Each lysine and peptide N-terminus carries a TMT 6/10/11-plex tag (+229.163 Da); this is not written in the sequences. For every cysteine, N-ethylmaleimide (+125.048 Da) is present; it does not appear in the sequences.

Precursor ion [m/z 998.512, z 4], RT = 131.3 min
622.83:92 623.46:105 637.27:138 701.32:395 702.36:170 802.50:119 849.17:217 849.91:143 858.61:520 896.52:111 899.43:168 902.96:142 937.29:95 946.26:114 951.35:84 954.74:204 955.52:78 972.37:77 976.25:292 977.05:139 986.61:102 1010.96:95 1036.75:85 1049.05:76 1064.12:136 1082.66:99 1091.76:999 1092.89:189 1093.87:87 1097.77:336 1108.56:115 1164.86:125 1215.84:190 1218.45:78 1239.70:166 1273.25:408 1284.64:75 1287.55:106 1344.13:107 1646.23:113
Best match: unknown
Neutral mass: 3990.019 Da

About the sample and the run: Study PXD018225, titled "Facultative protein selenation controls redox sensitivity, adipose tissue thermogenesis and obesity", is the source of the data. organism=Mus musculus. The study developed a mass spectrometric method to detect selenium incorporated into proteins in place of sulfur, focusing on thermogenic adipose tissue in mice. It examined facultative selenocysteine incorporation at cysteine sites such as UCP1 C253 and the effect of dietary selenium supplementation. The peptides come from proteins digested with trypsin. Acquired on LTQ Orbitrap Velos with CID. Fragment m/z values are accurate only to about 0.5.